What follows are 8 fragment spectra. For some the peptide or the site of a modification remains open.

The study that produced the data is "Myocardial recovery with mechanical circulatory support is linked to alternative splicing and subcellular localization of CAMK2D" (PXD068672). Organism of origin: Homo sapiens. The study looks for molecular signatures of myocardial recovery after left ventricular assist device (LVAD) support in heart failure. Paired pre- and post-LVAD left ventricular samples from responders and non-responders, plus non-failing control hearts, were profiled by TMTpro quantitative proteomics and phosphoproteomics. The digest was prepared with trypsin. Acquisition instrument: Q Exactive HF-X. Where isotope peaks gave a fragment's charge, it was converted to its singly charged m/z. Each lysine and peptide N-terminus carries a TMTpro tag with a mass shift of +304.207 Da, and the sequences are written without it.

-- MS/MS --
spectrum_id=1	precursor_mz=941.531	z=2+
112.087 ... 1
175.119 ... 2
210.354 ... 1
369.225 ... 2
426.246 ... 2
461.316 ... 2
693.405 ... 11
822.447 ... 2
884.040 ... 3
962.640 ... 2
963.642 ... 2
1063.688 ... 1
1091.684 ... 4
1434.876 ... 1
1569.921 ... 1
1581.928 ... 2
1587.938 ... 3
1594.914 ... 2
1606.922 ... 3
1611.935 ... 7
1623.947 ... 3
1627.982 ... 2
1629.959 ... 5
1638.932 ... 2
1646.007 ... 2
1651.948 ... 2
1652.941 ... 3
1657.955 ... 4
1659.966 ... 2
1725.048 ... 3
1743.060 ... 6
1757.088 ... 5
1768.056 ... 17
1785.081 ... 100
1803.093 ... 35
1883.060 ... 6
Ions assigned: 175.119 y1 +R, 369.225 y3 +PP, 426.246 y4 +G, 693.405 y7 +PAV, 822.447 y8 +E, 461.316 b1 +R, 962.640 b3-H3PO4, 1091.684 b4-H3PO4, 112.087 imm(R-NH3), 963.642 b3-H3PO4 13C
Plausible peptides:
1) RKS(ph)EPAVGPPR (fairly high)

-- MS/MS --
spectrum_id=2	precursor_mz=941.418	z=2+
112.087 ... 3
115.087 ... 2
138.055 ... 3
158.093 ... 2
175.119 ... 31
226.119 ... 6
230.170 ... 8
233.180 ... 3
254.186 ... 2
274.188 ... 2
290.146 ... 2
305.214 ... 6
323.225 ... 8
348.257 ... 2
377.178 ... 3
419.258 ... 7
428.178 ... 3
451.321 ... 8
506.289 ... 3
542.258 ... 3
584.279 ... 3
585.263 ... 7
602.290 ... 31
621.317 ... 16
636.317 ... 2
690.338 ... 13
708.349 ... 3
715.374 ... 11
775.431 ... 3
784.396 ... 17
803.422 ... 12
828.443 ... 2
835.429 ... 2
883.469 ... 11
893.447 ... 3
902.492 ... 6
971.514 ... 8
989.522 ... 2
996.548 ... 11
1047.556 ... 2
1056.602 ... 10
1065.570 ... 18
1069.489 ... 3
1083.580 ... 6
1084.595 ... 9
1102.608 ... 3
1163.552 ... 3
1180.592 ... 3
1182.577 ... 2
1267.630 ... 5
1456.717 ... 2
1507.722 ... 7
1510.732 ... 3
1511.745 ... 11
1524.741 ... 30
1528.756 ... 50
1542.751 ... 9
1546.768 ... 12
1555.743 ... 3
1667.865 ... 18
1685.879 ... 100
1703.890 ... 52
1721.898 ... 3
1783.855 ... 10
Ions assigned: 175.119 y1 +R, 290.146 y2 +D, 377.178 y3 +S, 602.290 y5 +PQ, 715.374 y6 +L, 419.258 b1 +N, 506.289 b2 +S, 621.317 b3 +D, 158.093 y1-NH3, 584.279 y5-H2O, 585.263 y5-NH3, 784.396 y7-H3PO4, 883.469 y8-H3PO4, 996.548 y9-H3PO4, 1163.552 y10-H3PO4, 690.338 b4-H3PO4, 803.422 b5-H3PO4, 902.492 b6-H3PO4, 1069.489 b7-H3PO4, 1182.577 b8-H3PO4, 428.178 internal PQSD, 112.087 imm(R-NH3), 305.214 whole tag
Plausible peptides:
1) NSDS(ph)IVS(ph)LPQSDR (high)

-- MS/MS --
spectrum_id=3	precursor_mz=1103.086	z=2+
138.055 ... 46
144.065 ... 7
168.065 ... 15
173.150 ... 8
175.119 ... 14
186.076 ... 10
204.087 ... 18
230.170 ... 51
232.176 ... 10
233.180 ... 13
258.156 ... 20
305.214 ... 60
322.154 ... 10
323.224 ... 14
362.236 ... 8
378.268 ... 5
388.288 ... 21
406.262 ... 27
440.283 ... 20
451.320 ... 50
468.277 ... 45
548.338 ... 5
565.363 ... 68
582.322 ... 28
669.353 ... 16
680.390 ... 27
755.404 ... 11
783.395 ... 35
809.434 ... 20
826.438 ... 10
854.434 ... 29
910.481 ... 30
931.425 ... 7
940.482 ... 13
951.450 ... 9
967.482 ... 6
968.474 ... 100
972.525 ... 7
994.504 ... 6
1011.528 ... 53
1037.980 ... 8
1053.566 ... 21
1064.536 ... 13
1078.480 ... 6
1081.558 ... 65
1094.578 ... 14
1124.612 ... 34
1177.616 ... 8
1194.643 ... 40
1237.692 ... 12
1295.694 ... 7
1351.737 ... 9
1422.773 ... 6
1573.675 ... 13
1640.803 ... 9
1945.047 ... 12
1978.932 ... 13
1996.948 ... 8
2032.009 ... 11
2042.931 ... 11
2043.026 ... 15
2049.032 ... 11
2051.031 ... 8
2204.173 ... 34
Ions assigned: 451.320 y1 +K, 565.363 y2 +N, 680.390 y3 +D, 809.434 y4 +E, 910.481 y5 +T, 1011.528 y6 +T, 1124.612 y7 +I, 1237.692 y8 +I, 1351.737 y9 +N, 1422.773 y10 +A, 468.277 b1 +Y, 582.322 b2 +N, 669.353 b3 +S, 783.395 b4 +N, 854.434 b5 +A, 968.474 b6 +N, 1081.558 b7 +I, 1194.643 b8 +I, 1295.694 b9 +T, 1640.803 b12 +TED, 548.338 y2-NH3, 994.504 y6-NH3, 951.450 b6-NH3, 1064.536 b7-NH3, 1177.616 b8-NH3, 440.283 a1, 755.404 a4, 826.438 a5, 940.482 a6, 1053.566 a7, 1094.578 precursor-NH3^2, 305.214 whole tag
Plausible peptides:
1) YNSNANIITTEDNK (high)

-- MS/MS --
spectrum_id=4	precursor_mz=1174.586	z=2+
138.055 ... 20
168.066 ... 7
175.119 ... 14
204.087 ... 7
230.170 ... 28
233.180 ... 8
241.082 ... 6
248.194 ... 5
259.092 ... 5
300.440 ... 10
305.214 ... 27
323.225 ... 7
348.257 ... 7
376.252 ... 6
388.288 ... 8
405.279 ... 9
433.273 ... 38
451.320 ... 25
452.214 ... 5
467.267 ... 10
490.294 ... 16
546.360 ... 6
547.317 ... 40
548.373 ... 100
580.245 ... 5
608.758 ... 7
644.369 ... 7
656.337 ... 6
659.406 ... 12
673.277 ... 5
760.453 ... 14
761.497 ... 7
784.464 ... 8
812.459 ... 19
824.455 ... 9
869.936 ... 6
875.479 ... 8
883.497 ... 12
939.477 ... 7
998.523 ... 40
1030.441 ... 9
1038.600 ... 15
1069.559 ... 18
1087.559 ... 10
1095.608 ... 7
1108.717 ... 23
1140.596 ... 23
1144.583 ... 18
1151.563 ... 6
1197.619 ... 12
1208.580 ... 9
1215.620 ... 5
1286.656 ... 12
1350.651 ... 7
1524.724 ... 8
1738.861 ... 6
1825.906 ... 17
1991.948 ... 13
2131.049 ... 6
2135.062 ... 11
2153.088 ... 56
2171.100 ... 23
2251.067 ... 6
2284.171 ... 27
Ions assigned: 451.320 y1 +K, 548.373 y2 +P, 824.455 y4 +M(ox)E, 939.477 y5 +D, 1151.563 y7 +PD, 1208.580 y8 +G, 1350.651 y10 +AA, 433.273 b1 +Q, 490.294 b2 +G, 547.317 b3 +G, 644.369 b4 +P, 812.459 b6 +PA, 883.497 b7 +A, 998.523 b8 +D, 1069.559 b9 +A, 1140.596 b10 +A, 1197.619 b11 +G, 1524.724 b14 +PDD, 659.406 y3-H2O, 760.453 y4-CH4SO, 875.479 y5-CH4SO, 1087.559 y7-CH4SO, 1144.583 y8-CH4SO, 1215.620 y9-CH4SO, 1286.656 y10-CH4SO, 405.279 a1, 784.464 a6, 452.214 internal PPAAD, 305.214 whole tag
Plausible peptides:
1) QGGPPAADAAGPDDM(ox)EPK (high)

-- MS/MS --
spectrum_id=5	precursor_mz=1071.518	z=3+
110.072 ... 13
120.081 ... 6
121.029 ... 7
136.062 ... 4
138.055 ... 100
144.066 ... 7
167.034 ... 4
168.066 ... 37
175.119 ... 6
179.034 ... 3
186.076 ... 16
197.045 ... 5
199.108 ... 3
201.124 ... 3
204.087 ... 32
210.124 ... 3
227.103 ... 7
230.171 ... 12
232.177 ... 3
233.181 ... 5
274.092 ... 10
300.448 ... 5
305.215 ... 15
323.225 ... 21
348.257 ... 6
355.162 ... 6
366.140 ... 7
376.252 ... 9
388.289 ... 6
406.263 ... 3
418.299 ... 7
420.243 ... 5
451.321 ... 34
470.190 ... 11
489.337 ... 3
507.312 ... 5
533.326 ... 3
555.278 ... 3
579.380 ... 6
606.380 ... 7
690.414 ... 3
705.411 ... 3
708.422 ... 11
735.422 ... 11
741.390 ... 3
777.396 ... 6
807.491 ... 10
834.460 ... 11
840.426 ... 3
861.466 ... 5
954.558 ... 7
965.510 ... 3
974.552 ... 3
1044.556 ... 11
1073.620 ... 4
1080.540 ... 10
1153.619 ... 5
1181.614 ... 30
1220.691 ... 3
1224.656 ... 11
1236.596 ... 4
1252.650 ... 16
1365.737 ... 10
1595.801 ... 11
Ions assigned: 451.321 y1 +K, 579.380 y2 +Q, 708.422 y3 +E, 807.491 y4 +V, 954.558 y5 +F, 406.263 b1 +T, 507.312 b2 +T, 606.380 b3 +V, 735.422 b4 +E, 965.510 b6 +TE, 1080.540 b7 +D, 690.414 y3-H2O, 1236.596 b9-H3PO4, 120.081 imm(F), 305.215 whole tag
Plausible peptides:
1) TTVETEDS(ph)SVENPEQDLFVEQK (low)
2) TTVETEDSS(ph)VENPEQDLFVEQK (low)

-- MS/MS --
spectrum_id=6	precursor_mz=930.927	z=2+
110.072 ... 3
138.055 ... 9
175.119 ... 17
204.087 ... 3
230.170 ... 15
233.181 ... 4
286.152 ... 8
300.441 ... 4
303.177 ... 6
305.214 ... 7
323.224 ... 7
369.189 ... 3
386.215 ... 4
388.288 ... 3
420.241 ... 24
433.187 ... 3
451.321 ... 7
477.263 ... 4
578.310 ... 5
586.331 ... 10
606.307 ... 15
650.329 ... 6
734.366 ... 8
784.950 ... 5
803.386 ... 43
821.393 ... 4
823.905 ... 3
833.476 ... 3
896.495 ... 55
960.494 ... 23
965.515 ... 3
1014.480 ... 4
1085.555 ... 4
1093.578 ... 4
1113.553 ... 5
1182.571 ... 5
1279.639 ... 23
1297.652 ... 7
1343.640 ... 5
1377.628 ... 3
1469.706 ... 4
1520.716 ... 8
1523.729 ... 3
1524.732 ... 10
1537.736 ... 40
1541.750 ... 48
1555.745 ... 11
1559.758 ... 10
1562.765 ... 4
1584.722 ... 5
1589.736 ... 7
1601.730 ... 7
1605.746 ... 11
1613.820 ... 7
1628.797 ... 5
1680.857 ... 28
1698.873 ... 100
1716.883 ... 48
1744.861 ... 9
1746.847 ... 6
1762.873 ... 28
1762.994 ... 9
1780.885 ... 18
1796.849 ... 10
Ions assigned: 175.119 y1 +R, 303.177 y2 +Q, 650.329 y5 +SLM(ox), 960.494 y8 +PNV, 420.241 b1 +D, 477.263 b2 +G, 606.307 b3 +E, 734.366 b4 +Q, 286.152 y2-NH3, 386.215 y3-CH4SO, 433.187 y3-NH3, 586.331 y5-CH4SO, 896.495 y8-CH4SO, 1343.640 y12-H3PO4, 803.386 b5-H3PO4, 1014.480 b7-H3PO4, 1113.553 b8-H3PO4, 578.310 a3, 305.214 whole tag
Plausible peptides:
1) DGEQS(ph)PNVSLM(ox)QR (high)

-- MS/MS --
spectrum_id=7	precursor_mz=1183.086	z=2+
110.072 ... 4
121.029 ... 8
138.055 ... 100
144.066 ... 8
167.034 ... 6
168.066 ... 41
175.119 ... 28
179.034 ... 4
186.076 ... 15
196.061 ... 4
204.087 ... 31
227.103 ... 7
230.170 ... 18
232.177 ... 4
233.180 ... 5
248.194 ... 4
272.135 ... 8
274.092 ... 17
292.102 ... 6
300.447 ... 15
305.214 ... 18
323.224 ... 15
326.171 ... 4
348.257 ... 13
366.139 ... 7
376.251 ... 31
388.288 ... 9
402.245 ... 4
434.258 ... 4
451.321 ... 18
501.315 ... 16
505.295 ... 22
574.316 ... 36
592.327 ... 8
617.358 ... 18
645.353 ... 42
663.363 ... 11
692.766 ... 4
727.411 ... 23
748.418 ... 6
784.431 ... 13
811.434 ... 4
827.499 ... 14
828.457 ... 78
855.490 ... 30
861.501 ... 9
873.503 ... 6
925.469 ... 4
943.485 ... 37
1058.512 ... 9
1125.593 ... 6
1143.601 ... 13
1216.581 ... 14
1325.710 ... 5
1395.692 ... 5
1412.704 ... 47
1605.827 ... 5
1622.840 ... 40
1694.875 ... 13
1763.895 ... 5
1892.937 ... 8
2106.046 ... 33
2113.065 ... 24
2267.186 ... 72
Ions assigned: 175.119 y1 +R, 402.245 y3 +LN, 501.315 y4 +V, 727.411 y6 +PE, 828.457 y7 +T, 943.485 y8 +D, 1058.512 y9 +D, 1216.581 y11 +SA, 1412.704 y13 +PV, 1622.840 y15 +PL, 376.251 b1 +A, 505.295 b2 +E, 272.135 y2-NH3, 811.434 y7-NH3, 925.469 y8-H2O, 1605.827 y15-NH3, 574.316 b3-H3PO4, 645.353 b4-H3PO4, 855.490 b6-H3PO4, 348.257 a1, 227.103 internal PE, 326.171 internal PEV, 305.214 whole tag
Plausible peptides:
1) AES(ph)APLPVSADDTPEVLNR (high)

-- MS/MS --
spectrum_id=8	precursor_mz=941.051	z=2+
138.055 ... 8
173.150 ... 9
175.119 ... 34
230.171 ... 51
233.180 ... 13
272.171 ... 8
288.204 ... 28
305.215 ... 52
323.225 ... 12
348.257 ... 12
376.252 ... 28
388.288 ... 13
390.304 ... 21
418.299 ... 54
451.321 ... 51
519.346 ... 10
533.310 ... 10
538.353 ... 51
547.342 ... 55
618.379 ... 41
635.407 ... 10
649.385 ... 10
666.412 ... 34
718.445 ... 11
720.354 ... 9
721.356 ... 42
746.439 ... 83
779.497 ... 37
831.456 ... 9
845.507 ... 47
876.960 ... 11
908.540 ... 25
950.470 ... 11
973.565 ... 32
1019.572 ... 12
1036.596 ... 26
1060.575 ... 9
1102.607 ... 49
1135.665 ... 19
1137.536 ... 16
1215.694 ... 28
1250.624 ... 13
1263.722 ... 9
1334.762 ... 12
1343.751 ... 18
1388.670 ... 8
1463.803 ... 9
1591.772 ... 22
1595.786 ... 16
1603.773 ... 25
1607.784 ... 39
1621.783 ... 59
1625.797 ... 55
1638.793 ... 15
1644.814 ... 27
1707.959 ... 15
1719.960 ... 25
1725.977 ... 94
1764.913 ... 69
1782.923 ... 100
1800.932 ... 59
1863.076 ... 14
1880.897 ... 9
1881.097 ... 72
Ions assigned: 451.321 y1 +K, 538.353 y2 +S, 666.412 y3 +Q, 779.497 y4 +L, 908.540 y5 +E, 1036.596 y6 +Q, 1135.665 y7 +V, 1263.722 y8 +Q, 1334.762 y9 +A, 1463.803 y10 +E, 418.299 b1 +L, 547.342 b2 +E, 618.379 b3 +A, 746.439 b4 +Q, 845.507 b5 +V, 973.565 b6 +Q, 1102.607 b7 +E, 1215.694 b8 +L, 1343.751 b9 +Q, 649.385 y3-NH3, 1019.572 y6-NH3, 390.304 a1, 519.346 a2, 718.445 a4, 1881.097 precursor, 305.215 whole tag
Plausible peptides:
1) LEAQVQELQSK (high)